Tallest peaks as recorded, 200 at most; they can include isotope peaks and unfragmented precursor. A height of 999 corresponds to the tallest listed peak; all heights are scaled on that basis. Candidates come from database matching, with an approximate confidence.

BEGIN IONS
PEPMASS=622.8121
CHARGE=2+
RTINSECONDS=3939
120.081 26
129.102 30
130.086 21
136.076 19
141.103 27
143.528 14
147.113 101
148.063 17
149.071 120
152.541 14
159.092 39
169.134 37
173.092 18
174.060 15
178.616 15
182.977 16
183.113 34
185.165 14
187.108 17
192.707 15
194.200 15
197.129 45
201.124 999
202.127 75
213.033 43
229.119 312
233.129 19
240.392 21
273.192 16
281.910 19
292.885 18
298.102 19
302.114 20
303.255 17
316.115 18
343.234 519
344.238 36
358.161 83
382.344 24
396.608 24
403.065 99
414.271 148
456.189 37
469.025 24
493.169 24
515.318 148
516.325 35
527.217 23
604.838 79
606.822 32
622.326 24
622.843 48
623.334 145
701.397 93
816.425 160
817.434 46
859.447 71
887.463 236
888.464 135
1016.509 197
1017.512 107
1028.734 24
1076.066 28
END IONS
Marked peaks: {"129.102": "y_1-H2O+", "130.086": "y_1-NH3+", "147.113": "y_1+", "159.092": "immonium W", "169.134": "internal PV-CO", "173.092": "internal TA", "197.129": "internal PV", "201.124": "a_2+", "202.127": "a_2+ 13C", "229.119": "b_2+", "298.102": "internal EAD-H2O", "302.114": "internal DW", "316.115": "internal EAD", "343.234": "y_3+", "344.238": "y_3+ 13C", "358.161": "b_3+", "414.271": "y_4+", "515.318": "y_5+", "516.325": "y_5+ 13C", "701.397": "y_6+", "816.425": "y_7+", "817.434": "y_7+ 13C", "887.463": "y_8+", "888.464": "y_8+ 13C", "1016.509": "y_9+", "1017.512": "y_9+ 13C"}
Suggested sequence: DLEADWTAPVK [almost certain]
Modified residues: none
Formula: C56H85N13O19
Precursor error: +0.9 ppm
Bonds covered: 8 of 10
Protein match: Urea ABC transporter substrate-binding protein (THSYN_07940, A0A2K8U5Q2)
Protein positions: 406-416
Organism: Candidatus Thiodictyon
Neutral mass: 1243.610 Da
Order taken from the database: D1-L2, P9-V10

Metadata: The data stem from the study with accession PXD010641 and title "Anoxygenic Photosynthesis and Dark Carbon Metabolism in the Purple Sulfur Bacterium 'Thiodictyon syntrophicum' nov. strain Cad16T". The sample analysed here came from Candidatus Thiodictyon syntrophicum str. Cad16. Recorded for this sample: strain: Cad16T; genome: GCA_002813775.1; material: cells from in situ dialysis bag culture; medium: autotrophic Pfennig's medium II; setting: Lake Cadagno chemocline, in situ. The digestion used trypsin. The spectra come from Q Exactive, and fragmentation was by HCD.